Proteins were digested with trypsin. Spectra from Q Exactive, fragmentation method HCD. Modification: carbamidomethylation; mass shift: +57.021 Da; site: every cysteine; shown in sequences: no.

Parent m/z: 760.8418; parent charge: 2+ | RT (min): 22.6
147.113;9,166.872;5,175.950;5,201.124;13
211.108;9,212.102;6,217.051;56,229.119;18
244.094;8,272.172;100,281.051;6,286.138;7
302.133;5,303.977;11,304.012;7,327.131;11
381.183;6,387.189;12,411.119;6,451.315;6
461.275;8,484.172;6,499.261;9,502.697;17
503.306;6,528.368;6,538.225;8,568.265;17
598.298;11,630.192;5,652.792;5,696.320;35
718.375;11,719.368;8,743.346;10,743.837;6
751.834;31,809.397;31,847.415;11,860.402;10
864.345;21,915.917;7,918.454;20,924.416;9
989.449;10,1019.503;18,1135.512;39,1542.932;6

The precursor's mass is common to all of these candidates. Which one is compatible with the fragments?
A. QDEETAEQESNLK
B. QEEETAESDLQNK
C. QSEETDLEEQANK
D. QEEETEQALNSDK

A. Matches among the b and y ions: 7 for A, 1 for B, 1 for C and 1 for D.

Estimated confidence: very high
Annotation: 147.113 is y1; 244.094 is b2; 461.275 is y4; 484.172 is b4-H2O; 718.375 is y6; 751.834 is p-H2O++; 847.415 is y7; 918.454 is y8; 1019.503 is y9
Another precursor seems to contribute: VEGTPNDPNPNDPR, 2+, precursor 761.35. Ions: 229.119 is b2; 272.172 is y2; 286.138 is b3; 387.189 is b4; 598.298 is y5; 809.397 is y7; 924.416 is y8; 1135.512 is b11